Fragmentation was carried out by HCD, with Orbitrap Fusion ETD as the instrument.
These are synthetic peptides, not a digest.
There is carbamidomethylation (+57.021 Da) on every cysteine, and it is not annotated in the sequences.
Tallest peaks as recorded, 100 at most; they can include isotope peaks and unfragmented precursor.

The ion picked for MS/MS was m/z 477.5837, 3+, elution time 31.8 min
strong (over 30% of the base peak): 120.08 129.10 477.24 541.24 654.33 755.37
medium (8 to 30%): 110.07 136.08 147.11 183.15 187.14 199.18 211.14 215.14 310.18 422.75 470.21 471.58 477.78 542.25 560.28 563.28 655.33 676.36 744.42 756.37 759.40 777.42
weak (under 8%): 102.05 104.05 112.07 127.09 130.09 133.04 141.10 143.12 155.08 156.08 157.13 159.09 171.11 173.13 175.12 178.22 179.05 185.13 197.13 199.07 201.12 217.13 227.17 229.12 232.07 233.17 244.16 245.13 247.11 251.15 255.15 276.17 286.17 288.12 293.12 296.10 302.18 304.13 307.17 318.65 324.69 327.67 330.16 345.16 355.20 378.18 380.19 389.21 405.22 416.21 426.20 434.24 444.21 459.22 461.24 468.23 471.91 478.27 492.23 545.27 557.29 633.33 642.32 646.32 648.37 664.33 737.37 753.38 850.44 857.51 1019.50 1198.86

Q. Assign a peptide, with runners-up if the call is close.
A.
1) FKESALTLACYK - firm, 99%

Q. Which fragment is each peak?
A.
E immonium 102.05
F immonium 120.08
y1-H2O 129.10
y1-NH3 130.09
C(cam) immonium 133.04
Y immonium 136.08
y1 147.11
internal AL-CO 157.13
internal AL 185.13
internal LT-CO 187.14
internal LT-H2O 197.13
internal LT 215.14
internal AC 232.07
b2 276.17
internal ALT 286.17
internal ESA 288.12
y2 310.18
y5++ 327.67
internal LAC 345.16
y6++ 378.18
b7++ 389.21
b3 405.22
internal KESA 416.21
y8-H2O++ 461.24
y3 470.21
p-H2O+++ 471.58
p-H2O+++ M+1 471.91
y4 541.24
y4 M+1 542.25
b5-H2O 545.27
b5 563.28
y11-H2O++ 633.33
y11++ 642.32
a6 648.37
y5 654.33
y5 M+1 655.33
b6 676.36
y6-H2O 737.37
y6 755.37
y6 M+1 756.37
b7-H2O 759.40
b7 777.42
y7-H2O 850.44

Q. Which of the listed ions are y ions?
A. y1, y2, y3, y4, y5, y6 and y11.

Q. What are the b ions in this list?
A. b2, b3, b5, b6 and b7.